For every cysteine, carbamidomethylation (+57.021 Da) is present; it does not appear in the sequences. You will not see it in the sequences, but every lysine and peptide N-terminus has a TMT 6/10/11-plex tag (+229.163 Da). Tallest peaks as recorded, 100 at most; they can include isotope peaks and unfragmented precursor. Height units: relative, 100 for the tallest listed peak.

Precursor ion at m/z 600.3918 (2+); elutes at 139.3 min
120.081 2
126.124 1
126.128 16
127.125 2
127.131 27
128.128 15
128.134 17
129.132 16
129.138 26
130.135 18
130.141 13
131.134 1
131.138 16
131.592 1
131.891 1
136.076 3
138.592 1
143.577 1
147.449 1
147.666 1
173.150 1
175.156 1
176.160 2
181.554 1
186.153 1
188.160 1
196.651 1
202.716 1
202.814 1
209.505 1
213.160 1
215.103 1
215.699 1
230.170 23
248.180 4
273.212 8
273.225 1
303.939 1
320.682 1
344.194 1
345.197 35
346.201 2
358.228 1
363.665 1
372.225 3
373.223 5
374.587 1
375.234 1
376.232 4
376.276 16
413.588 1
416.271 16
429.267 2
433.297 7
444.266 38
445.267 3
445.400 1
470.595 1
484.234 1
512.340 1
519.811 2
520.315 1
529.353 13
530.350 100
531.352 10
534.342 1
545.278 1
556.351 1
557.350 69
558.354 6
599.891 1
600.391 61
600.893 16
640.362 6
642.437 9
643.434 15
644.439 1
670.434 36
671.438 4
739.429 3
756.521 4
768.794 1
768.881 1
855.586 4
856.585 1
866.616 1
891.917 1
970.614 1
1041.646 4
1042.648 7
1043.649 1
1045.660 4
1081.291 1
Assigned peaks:
376.276: y1
433.297: y2
530.350: y3
643.434: y4
756.521: y5
855.586: y6
345.197: b1
444.266: b2
557.350: b3
670.434: b4
512.340: y3-H2O
416.271: a2
529.353: a3
642.437: a4
600.391: precursor²⁺
213.160: VL internal
230.170: tag ion
126.124: reporter
126.128: reporter
127.125: reporter
127.131: reporter
128.128: reporter
128.134: reporter
129.132: reporter
129.138: reporter
130.135: reporter
130.141: reporter
131.134: reporter
131.138: reporter
346.201: b1 13C
445.267: b2 13C
531.352: y3 13C
558.354: b3 13C
600.893: precursor²⁺ 13C
644.439: y4 13C
671.438: b4 13C
856.585: y6 13C
Candidate: DVLIPGK (99%)
Monoisotopic mass: 1198.7691 Da; Bond coverage: 6 of 6; From protein: Endoplasmic reticulum resident protein 44 (ERP44, Q9BS26); Species: Homo sapiens; Neutral mass: 1198.769 Da

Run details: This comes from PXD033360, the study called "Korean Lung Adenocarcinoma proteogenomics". The sample originates from Homo sapiens. Conditions of this sample: material: lung tissue; clinical group: never-smoker lung adenocarcinoma without EGFR or ALK alteration; extract: tryptic peptides, high-pH reversed-phase fraction, global proteome; fraction: 8. Digestion was done with trypsin. Spectra from Q Exactive, fragmentation method HCD.